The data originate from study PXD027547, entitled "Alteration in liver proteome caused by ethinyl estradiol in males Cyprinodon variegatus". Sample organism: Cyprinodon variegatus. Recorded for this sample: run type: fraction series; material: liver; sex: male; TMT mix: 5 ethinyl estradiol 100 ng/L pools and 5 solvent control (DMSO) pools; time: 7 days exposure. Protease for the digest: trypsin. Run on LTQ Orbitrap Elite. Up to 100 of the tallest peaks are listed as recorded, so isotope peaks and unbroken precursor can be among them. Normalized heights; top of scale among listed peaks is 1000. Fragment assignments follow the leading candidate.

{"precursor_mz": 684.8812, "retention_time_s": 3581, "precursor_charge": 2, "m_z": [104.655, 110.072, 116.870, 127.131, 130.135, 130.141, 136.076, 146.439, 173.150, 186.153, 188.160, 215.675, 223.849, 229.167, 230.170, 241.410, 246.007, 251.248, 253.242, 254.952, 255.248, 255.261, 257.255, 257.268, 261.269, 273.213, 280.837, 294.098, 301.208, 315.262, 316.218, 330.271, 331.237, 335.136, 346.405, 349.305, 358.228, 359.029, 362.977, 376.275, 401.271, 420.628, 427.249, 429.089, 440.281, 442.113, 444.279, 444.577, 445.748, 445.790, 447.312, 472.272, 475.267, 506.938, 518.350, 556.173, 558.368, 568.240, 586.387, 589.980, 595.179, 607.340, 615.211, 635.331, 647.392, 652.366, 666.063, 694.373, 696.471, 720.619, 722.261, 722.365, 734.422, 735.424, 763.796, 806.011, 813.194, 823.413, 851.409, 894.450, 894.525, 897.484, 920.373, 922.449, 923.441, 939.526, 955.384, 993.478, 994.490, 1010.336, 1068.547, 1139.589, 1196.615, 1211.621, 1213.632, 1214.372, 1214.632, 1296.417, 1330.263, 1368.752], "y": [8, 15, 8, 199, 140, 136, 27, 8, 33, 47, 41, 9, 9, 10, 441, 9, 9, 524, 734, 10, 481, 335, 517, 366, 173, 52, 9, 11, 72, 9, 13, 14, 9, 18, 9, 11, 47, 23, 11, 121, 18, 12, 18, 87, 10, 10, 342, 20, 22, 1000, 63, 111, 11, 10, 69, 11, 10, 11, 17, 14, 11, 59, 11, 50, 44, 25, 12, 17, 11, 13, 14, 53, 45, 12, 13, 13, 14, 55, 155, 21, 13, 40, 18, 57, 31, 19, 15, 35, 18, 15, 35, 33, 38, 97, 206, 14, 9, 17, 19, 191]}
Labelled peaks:
376.275  y1
447.312  y2
518.350  y3
647.392  y4
734.422  y5
897.484  y6
1068.547  y8
301.208  b1
358.228  b2
472.272  b3
635.331  b4
722.365  b5
851.409  b6
922.449  b7
993.478  b8
273.213  a1
444.279  a3
607.340  a4
694.373  a5
823.413  a6
894.450  a7
1368.752  precursor
136.076  Y immonium
230.170  tag ion
127.131  reporter
130.135  reporter
130.141  reporter
735.424  y5 13C
Suggested sequence: (+229.16)-AGNYSEAAK(+229.16)
Confidence: secure, 99%
Chemical formula: C54[13C]8H99N13[15N]2O19 | Monoisotopic mass: 1367.7451 Da | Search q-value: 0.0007 | Cleavage: one end was not made by the enzyme | Order not fixed by the main ion series: none